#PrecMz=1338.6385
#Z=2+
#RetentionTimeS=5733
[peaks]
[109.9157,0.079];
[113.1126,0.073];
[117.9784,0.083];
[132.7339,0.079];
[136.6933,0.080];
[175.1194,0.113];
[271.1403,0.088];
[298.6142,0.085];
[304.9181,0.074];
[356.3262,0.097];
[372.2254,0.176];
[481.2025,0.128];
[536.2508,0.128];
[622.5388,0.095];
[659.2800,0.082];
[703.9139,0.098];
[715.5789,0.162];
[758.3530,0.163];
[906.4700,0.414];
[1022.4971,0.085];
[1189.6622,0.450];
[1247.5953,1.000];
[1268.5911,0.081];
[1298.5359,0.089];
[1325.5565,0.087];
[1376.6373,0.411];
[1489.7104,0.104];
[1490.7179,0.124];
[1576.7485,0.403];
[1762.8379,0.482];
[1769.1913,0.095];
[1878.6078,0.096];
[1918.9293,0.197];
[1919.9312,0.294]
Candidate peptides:
  MAAGAAEGVGVWSLEPEDLSAVTMER | good
PTMs: none | Elemental formula: C114H182N30O40S2 | Theoretical neutral mass: 2675.2571 Da | Precursor mass error: +2.0 ppm | Intensity explained: 64% | Protein: Glycerol kinase (GK, P32189) | Protein positions: 467-492 | Species: Homo sapiens
Annotated peaks: 175.1194 [y1]; 536.2508 [y4]; 906.4700 [y8]; 1247.5953 [y11]; 1376.6373 [y12]; 1489.7104 [y13]; 1576.7485 [y14]; 1762.8379 [y15]; 1918.9293 [y17]; 659.2800 [b8]; 758.3530 [b9]; 271.1403 [int AAGA]; 1490.7179 [y13 13C]; 1919.9312 [y17 13C]

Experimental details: Sample: Homo sapiens. Experimental condition: material: kidney tissue; method: LC-MS/MS, Q Exactive HF. Note that fragmentation was by HCD.